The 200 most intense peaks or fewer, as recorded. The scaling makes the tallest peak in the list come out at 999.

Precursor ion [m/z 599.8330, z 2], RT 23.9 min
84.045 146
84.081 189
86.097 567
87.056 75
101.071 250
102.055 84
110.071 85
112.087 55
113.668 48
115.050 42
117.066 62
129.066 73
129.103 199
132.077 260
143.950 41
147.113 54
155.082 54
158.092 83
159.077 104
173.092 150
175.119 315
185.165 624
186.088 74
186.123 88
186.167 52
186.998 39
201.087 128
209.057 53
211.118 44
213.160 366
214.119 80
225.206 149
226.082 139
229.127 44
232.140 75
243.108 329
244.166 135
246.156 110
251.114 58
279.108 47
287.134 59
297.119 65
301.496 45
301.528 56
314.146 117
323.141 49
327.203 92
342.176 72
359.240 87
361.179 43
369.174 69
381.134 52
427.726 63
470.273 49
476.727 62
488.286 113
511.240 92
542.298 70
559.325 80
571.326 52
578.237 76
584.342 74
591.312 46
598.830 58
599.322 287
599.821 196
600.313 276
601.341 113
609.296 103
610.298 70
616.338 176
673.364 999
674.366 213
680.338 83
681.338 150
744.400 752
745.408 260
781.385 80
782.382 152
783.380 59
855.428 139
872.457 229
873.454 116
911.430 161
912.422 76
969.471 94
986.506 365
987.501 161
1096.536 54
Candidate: IVNQAGGAEIAR
Probability: 99%
Bond coverage: 10 of 11
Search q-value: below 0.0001
From protein: TerD family protein (OGH68_16525, A0ABY6IAE5)
Organism: Streptomyces peucetius
Stretches of unproven order: I1-V2
Fragment matches:
mz,ion
673.364,y7
744.400,y8
185.165,a2
86.097,immonium L/I
213.160,b2
986.506,y10
243.108,internal NQ
175.119,y1
745.408,y8 13C
101.071,immonium Q
872.457,y9
674.366,y7 13C
616.338,y6
987.501,y10 13C
173.092,internal AE-CO
84.045,immonium E-H2O
855.428,y9-NH3
201.087,internal AE
314.146,internal NQA
873.454,y9 13C
488.286,y4
246.156,y2
969.471,y10-NH3
327.203,b3
186.123,internal VN-CO
359.240,y3
102.055,immonium E
158.092,y1-NH3
214.119,internal VN
559.325,y5
87.056,immonium N
186.088,internal AGG
129.066,internal AG
342.176,internal VNQ
542.298,y5-NH3
427.726,y9-H2O++
112.087,immonium R-NH3
186.167,a2 13C
470.273,y4-H2O
591.312,precursor-NH3++
229.127,y2-NH3
115.050,internal GG
Probably mixed in: TGQETAFTEGR/2 at m/z 598.78, with b2 159.077, y2 232.140, b3 287.134, y5 609.296, y6 680.338, y7 781.385

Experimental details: Sample organism: Streptomyces peucetius subsp. caesius. Proteolytic enzyme: trypsin. These are HCD spectra acquired on Q Exactive HF.